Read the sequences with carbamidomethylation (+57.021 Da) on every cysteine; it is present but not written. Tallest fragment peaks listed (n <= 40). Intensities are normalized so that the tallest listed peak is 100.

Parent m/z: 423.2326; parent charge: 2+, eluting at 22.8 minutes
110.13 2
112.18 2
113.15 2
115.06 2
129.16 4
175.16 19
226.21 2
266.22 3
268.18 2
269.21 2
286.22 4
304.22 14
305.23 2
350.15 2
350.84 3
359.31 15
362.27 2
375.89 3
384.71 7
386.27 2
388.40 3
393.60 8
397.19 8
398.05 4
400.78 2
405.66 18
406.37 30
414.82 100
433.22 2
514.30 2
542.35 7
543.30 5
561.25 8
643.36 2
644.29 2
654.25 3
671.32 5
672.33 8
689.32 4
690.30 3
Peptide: QRLGSER, fairly confident, 85%
PTMs: none
Formula: C33H60N14O12
Intensity explained: 24%
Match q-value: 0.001
From protein: Myelin-associated glycoprotein (Mag, P20917)
Protein positions: 576-582
Residues whose order the peaks leave open: L3-S5
Interpreted peaks:
m/z 175.16: y1
m/z 268.18: b2-NH3
m/z 286.22: y2-H2O
m/z 304.22: y2
m/z 359.31: y6++
m/z 542.35: b5
m/z 561.25: y5
m/z 654.25: b6-NH3
m/z 671.32: b6

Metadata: The sample was sourced from Mus musculus. Conditions of this sample: material: foetal testis; time: embryonic day 16.5; genotype: wild type; treatment: benzonase; extract: anti-HA immunoprecipitation. Proteins were cut into peptides with trypsin. Mass spectrometer Orbitrap Fusion Lumos, fragmentation HCD. MS2 resolution: low (0.5 m/z tolerance).